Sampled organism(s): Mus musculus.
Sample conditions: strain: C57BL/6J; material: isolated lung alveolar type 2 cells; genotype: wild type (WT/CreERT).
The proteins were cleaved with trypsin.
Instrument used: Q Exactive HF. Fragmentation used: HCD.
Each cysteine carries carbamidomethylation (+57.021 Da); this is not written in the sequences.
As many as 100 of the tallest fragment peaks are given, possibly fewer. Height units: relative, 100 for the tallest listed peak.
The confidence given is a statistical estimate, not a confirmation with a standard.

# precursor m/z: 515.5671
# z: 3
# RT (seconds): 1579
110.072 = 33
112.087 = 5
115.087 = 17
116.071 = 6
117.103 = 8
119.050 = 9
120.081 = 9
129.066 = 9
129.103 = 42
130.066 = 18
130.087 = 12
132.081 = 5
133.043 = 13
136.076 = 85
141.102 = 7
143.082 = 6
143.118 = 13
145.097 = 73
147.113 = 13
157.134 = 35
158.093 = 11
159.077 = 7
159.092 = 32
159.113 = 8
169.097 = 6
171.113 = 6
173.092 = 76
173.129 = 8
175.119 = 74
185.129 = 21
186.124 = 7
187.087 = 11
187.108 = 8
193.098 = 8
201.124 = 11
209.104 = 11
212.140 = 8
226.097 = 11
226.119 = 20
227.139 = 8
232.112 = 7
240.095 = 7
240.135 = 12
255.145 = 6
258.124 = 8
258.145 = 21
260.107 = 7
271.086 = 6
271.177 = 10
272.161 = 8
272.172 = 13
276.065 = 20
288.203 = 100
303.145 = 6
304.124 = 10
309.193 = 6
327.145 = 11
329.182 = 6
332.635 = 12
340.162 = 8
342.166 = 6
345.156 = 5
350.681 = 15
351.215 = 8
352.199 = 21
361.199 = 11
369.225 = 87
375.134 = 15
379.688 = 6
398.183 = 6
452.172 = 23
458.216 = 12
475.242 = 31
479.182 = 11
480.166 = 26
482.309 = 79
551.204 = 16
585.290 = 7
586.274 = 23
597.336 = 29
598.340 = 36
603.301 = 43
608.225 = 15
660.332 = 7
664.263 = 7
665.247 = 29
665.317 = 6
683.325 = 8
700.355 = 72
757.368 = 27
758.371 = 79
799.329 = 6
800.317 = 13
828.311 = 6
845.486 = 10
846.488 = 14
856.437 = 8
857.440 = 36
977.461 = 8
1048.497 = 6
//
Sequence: QCAHAGGYPQNWR
Assignment confidence: 99%
Calculated monoisotopic mass: 1543.6739 Da
Precursor error: +3.6 ppm
Matched intensity: 34%
Cleavages seen: 7 of 12
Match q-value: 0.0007
Organism: Mus musculus
Observed mass: 1543.679 Da
Stretches of unproven order: Q1-H4, G6-Y8
Peak assignments: y(1) (175.119), y(2) (361.199), y(3) (475.242), y(4) (603.301), y(5) (700.355), y(5)(2+) (350.681), y(8) (977.461), y(9) (1048.497), y(1)-NH3 (158.093), y(3)-NH3 (458.216), y(4)-H2O (585.290), y(4)-NH3 (586.274), y(5)-NH3 (683.325), y(5)-NH3(2+) (342.166), b(2)-H2O (271.086), b(4)-H2O (479.182), b(4)-NH3 (480.166), b(4)-H2O(2+) (240.095), b(5)-NH3 (551.204), b(6)-NH3 (608.225), b(6)-H2O(2+) (304.124), b(7)-H2O (664.263), b(7)-NH3 (665.247), b(7)-H2O(2+) (332.635), b(8)-NH3 (828.311), PQN internal (340.162), imm H (110.072), imm R-NH3 (112.087), imm C(cam) (133.043), imm Y (136.076), imm W (159.092)
Looks chimeric with: TAVCDIPPR [z=2] - b(2) (173.092), b(3) (272.161), y(2) (272.172), y(3) (369.225), y(4) (482.309), y(5) (597.336), y(6) (757.368), y(7) (856.437)